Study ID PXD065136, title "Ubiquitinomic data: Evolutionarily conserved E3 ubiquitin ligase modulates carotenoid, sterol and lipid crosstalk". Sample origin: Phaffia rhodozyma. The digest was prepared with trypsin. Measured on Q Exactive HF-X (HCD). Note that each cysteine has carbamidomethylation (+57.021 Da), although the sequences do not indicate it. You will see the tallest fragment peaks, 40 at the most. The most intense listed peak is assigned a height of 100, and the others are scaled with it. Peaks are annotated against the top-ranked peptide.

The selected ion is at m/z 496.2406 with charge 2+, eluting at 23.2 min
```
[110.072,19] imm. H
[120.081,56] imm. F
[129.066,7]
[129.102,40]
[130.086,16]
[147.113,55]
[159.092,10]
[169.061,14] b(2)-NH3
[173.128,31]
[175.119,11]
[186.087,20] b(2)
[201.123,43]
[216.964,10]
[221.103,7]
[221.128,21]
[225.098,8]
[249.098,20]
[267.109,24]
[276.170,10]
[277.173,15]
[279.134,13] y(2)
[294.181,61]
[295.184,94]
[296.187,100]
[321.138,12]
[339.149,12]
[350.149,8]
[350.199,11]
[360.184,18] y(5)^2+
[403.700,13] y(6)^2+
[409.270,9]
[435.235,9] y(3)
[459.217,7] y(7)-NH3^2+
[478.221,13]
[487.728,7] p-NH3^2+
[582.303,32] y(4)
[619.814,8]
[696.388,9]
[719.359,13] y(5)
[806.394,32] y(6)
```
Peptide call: GQSHFRPY
ID confidence: firm
Modifications: none
Elemental formula: C45H62N14O12
Intensity explained: 28%
Backbone bonds with an ion: 5 of 7
Source protein: Heterogeneous nuclear ribonucleoprotein hrp1 (A0A0F7SXC5)
Position in protein: 576-583
Species: Phaffia rhodozyma
Measured neutral mass: 990.467 Da